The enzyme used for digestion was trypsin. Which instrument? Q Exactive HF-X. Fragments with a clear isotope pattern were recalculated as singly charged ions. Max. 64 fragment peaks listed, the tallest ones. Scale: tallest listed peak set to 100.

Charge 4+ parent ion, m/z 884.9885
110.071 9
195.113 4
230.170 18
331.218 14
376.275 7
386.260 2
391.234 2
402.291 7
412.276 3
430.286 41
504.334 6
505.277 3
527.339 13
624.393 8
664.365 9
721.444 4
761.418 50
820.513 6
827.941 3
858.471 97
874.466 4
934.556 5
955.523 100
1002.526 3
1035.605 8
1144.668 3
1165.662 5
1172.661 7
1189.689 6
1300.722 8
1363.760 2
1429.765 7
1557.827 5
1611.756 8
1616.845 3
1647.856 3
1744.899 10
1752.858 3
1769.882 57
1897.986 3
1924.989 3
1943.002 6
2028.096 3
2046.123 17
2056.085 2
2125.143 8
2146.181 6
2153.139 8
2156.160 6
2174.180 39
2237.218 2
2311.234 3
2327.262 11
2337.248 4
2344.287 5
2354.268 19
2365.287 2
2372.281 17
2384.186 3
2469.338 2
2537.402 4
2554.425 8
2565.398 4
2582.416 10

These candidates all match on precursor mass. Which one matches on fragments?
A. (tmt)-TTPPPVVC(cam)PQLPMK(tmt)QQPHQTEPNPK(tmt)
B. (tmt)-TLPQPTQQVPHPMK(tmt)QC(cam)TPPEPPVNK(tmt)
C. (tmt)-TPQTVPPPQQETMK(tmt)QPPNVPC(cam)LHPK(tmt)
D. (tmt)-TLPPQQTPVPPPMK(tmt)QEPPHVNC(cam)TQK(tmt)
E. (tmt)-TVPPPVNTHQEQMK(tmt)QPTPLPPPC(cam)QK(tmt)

Answer: E, (tmt)-TVPPPVNTHQEQMK(tmt)QPTPLPPPC(cam)QK(tmt). Matched b and y ions per candidate: 3 for A, 2 for B, 4 for C, 3 for D and 27 for E.

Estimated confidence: near certain, 99%
Ion assignments: immonium H at 110.071, internal PP at 195.113, whole tag at 230.170, b1 at 331.218, y1 at 376.275, internal VPPP at 391.234, a2 at 402.291, b2-H2O at 412.276, b2 at 430.286, y2 at 504.334, internal PPPVN at 505.277, b3 at 527.339, b4 at 624.393, y3 at 664.365, b5 at 721.444, y4 at 761.418, b6 at 820.513, y5 at 858.471, b7 at 934.556, y6 at 955.523, b8 at 1035.605, a9 at 1144.668, y8 at 1165.662, b9 at 1172.661, b10 at 1300.722, y10 at 1363.760, b11 at 1429.765, b12 at 1557.827, b14-H2O at 2028.096, b14 at 2046.123, a15 at 2146.181, b15-H2O at 2156.160, b15 at 2174.180, y15 at 2237.218, a17 at 2344.287, b17-H2O at 2354.268, y16 at 2365.287, b17 at 2372.281, b18 at 2469.338, a19 at 2554.425, b19-NH3 at 2565.398, b19 at 2582.416